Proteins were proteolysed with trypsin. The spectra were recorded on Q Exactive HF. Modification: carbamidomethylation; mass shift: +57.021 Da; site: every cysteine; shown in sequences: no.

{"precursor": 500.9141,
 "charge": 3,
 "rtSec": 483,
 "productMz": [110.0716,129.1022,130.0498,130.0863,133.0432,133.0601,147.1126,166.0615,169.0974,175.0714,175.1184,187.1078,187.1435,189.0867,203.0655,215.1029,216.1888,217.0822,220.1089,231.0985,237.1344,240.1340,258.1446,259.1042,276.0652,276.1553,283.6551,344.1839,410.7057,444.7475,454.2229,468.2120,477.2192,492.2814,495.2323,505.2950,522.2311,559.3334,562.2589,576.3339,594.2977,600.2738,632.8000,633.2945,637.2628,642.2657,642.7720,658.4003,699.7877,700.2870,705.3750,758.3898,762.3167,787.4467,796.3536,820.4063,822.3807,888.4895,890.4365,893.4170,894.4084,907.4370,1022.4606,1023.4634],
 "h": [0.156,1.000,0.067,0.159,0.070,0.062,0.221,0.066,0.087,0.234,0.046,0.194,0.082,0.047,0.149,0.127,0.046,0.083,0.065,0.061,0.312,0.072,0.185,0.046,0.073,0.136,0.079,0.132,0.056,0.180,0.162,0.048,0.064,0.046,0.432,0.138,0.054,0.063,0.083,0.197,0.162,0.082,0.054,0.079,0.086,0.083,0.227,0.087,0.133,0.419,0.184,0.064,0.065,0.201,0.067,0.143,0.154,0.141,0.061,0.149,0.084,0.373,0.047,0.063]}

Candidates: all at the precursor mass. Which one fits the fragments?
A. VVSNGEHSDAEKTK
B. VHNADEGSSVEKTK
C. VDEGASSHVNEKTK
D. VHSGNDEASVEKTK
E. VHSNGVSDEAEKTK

It is E, VHSNGVSDEAEKTK. Tally of matched b and y ions: 3 for A, 4 for B, 3 for C, 5 for D and 13 for E.

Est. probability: 0.99
Assignments:
147.1126 → y1
505.2950 → y4
576.3339 → y5
705.3750 → y6
820.4063 → y7
410.7057 → y7²⁺
907.4370 → y8
454.2229 → y8²⁺
632.8000 → y12²⁺
237.1344 → b2
495.2323 → b5
594.2977 → b6
796.3536 → b8
129.1022 → y1-H2O
130.0863 → y1-NH3
344.1839 → y6-H2O²⁺
477.2192 → b5-H2O
259.1042 → SNG internal
110.0716 → H immonium
Another precursor seems to contribute: VDCTEAGKDTCNK, charge 3, m/z 499.88; its peaks: b2 215.1029, y4 522.2311, y5 637.2628, y7 822.3807, y8 893.4170, y9 1022.4606